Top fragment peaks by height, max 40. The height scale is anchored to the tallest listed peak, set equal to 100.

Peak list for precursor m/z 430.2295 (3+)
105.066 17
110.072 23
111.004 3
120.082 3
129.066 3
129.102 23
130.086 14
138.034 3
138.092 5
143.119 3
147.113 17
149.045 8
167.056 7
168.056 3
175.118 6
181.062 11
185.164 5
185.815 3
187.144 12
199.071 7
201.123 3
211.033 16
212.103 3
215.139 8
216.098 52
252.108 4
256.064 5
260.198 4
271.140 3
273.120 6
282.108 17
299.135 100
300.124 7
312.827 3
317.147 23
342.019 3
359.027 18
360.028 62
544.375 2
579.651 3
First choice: QSINELTNEIK
Estimated probability: 90%
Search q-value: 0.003; Precursor neutral mass: 1287.667 Da; Stretches of unproven order: Q1-S2, I3-E9
Ions assigned:
105.066 17 unassigned
110.072 23 unassigned
111.004 3 unassigned
120.082 3 unassigned
129.066 3 unassigned
129.102 23 y1-H2O
130.086 14 y1-NH3
138.034 3 unassigned
138.092 5 unassigned
143.119 3 unassigned
147.113 17 y1
149.045 8 unassigned
167.056 7 unassigned
168.056 3 unassigned
175.118 6 unassigned
181.062 11 unassigned
185.164 5 unassigned
185.815 3 unassigned
187.144 12 unassigned
199.071 7 b2-NH3
201.123 3 unassigned
211.033 16 unassigned
212.103 3 unassigned
215.139 8 unassigned
216.098 52 b2
252.108 4 unassigned
256.064 5 unassigned
260.198 4 y2
271.140 3 unassigned
273.120 6 unassigned
282.108 17 unassigned
299.135 100 unassigned
300.124 7 unassigned
312.827 3 unassigned
317.147 23 unassigned
342.019 3 unassigned
359.027 18 unassigned
360.028 62 unassigned
544.375 2 unassigned
579.651 3 unassigned

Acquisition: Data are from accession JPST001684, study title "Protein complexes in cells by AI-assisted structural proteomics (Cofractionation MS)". Sample organism: Bacillus subtilis subsp. subtilis str. 168. Experimental condition: strain: 168. The proteins had been digested by trypsin. These spectra were measured on Q Exactive.